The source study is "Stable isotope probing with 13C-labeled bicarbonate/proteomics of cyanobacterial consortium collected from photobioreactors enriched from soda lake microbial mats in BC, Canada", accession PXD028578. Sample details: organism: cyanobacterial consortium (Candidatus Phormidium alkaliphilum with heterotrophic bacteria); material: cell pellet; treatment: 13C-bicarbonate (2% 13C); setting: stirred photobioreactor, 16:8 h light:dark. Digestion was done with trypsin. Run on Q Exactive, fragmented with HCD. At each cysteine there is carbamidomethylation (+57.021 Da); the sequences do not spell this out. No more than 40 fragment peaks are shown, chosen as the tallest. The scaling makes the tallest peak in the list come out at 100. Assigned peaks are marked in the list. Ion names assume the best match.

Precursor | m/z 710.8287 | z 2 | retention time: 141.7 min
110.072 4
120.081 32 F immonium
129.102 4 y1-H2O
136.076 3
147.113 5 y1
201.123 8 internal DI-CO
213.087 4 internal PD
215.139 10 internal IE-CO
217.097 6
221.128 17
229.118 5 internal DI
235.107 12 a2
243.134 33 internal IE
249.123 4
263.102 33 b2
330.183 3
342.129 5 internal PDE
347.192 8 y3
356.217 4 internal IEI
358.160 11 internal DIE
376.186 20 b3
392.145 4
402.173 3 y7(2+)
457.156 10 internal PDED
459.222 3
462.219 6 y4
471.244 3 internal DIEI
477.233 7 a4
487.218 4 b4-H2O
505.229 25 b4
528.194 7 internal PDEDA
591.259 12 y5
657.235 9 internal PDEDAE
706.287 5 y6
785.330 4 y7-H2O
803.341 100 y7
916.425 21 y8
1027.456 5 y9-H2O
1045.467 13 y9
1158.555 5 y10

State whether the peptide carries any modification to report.
Nope.

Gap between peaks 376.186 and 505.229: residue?
Taking the difference yields 129.043, in agreement with glutamate (E), residue mass 129.043.

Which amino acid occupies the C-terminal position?
Lysine, i.e. K.

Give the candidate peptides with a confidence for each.
FDIEIPDEDAEK
Probability correct: 0.99

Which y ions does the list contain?
y1, y3, y4, y5, y6, y7, y8, y9 and y10.

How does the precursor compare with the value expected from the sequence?
The error is +1.6 ppm relative to the theoretical m/z of 710.8276.

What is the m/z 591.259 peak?
You are looking at y5 at m/z 591.259, which corresponds to the last 5 residues (EDAEK), charge 1+.

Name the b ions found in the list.
b2, b3 and b4.